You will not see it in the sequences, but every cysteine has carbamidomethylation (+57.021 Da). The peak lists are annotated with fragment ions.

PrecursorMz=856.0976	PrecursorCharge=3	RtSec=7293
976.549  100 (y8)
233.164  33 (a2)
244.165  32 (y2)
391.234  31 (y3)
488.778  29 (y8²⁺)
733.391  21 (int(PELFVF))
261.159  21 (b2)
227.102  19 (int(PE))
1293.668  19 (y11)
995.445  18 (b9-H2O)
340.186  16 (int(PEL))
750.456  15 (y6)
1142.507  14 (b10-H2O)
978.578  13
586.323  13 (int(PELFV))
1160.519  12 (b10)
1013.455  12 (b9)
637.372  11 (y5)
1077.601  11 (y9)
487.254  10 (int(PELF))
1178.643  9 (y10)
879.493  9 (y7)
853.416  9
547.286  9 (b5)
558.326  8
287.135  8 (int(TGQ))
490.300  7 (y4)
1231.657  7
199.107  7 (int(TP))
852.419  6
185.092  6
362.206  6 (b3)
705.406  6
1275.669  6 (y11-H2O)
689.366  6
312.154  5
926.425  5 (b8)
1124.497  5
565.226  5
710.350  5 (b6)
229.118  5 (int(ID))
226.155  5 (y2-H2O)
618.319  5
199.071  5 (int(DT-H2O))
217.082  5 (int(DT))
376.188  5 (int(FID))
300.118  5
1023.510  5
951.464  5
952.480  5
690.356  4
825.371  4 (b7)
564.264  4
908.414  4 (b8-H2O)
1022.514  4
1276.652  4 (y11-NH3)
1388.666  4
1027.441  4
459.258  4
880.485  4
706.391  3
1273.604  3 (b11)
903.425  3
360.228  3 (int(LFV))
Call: FLTGQYDTSFIDTTPELFVFPK, probability 99%
Modifications: none
Error: +1.2 ppm
Matched intensity: 81%
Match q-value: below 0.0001
Protein: Pyruvate carboxylase (BATR1942_05205, A0ABM5LVT0)
Residues: 443-464
Precursor neutral mass: 2565.271 Da

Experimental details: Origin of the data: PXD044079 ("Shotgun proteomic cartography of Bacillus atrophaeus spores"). The material is from Bacillus atrophaeus ATCC 9372. The sample: strain: ATCC 9372; material: spores; extract: SDS-PAGE single band, trypsin digest. Digestion of the proteins employed trypsin. Tandem mass spectra were obtained on Q Exactive HF.